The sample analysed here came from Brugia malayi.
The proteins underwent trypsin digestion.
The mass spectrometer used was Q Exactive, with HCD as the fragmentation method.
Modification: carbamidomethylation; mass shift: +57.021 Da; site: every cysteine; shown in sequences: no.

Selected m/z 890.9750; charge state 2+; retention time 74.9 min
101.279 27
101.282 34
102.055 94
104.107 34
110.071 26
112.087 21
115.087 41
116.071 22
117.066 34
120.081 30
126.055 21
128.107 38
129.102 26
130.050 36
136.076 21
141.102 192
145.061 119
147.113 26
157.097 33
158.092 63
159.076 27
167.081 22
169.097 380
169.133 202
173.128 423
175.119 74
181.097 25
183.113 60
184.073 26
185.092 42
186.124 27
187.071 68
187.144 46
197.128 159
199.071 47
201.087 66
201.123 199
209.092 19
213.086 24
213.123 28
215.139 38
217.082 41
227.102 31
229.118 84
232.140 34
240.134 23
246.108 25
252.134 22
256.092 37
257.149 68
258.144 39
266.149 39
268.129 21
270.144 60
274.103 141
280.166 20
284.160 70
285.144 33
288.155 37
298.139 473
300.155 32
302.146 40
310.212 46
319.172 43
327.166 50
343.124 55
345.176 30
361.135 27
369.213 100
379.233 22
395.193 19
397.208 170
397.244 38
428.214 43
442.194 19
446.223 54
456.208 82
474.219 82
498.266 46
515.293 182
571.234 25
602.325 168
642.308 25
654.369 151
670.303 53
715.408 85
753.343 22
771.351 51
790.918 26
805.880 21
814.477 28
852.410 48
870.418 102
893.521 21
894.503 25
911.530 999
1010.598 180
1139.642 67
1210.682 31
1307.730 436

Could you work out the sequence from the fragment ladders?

Precursor (2+) at m/z 890.9750: neutral mass 1779.935 Da.

y series, C-terminal end first, starting from the mass of water plus a proton (19.018):
y1 175.119: +156.101 = R
y2 232.140: +57.021 = G
y3 319.172: +87.032 = S
y5 515.293: +196.121 = possibly P + V (order not shown)
y6 602.325: +87.032 = S
y7 715.408: +113.083 = L/I
y8 814.477: +99.069 = V
y9 911.530: +97.053 = P
y10 1010.598: +99.068 = V
y11 1139.642: +129.044 = E
y12 1210.682: +71.040 = A
y13 1307.730: +97.048 = P
Step from the final y ion to the whole peptide (MH+): 473.21 = a gap, not read here

The b ions, taken from the N-terminus, build up from a proton (1.007):
b2 201.123: +200.116 = possibly L/I + S, or T + V (order not shown)
b3 288.155: +87.032 = S
b4 345.176: +57.021 = G
b5 474.219: +129.043 = E
b7 642.308: +168.089 = possibly A + P (order not shown)
b8 771.351: +129.043 = E
b9 870.418: +99.067 = V

Combined: (200.116 Da)SGEPAEVPVLS(196.121 Da)SGR. These steps give only the mass of each gap. Any L could be I.

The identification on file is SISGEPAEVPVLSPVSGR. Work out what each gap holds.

- SI: calculated 200.116, observed 200.116
- PV: calculated 196.121, observed 196.121
Whole peptide: calculated 1779.937 Da, measured 1779.935.

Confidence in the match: high, 99%
Peaks accounted for: 102.06 -> imm. E, 112.09 -> imm. R-NH3, 117.07 -> SG-CO internal, 141.10 -> PA-CO internal, 145.06 -> SG internal, 157.10 -> SP-CO internal, 158.09 -> y1-NH3, 159.08 -> GE-CO internal, 167.08 -> SP-H2O internal, 169.10 -> PA internal, 169.13 -> VP-CO internal, 173.13 -> a2, 175.12 -> y1, 183.11 -> b2-H2O, 185.09 -> SP internal, 187.07 -> GE internal, 197.13 -> VP internal, 201.09 -> AE internal, 201.12 -> b2, 209.09 -> EP-H2O internal, 227.10 -> EP internal, 229.12 -> EV internal, 232.14 -> y2, 240.13 -> ISG-H2O internal, 256.09 -> SGE-H2O internal, 258.14 -> ISG internal, 266.15 -> SPV-H2O internal, 270.14 -> b3-H2O, 274.10 -> SGE internal, 284.16 -> SPV internal, 288.16 -> b3, 298.14 -> EPA internal, 300.16 -> AEV internal, 302.15 -> y3-NH3, 310.21 -> PVL internal, 319.17 -> y3, 327.17 -> b4-H2O, 345.18 -> b4, 397.21 -> PAEV internal, 397.24 -> PVLS internal, 446.22 -> a5, 456.21 -> b5-H2O, 474.22 -> b5, 498.27 -> y5-NH3, 515.29 -> y5, 602.33 -> y6, 642.31 -> b7, 654.37 -> y13++, 715.41 -> y7, 753.34 -> b8-H2O, 771.35 -> b8, 790.92 -> y16++, 814.48 -> y8, 852.41 -> b9-H2O, 870.42 -> b9, 893.52 -> y9-H2O, 894.50 -> y9-NH3, 911.53 -> y9, 1010.60 -> y10, 1139.64 -> y11, 1210.68 -> y12, 1307.73 -> y13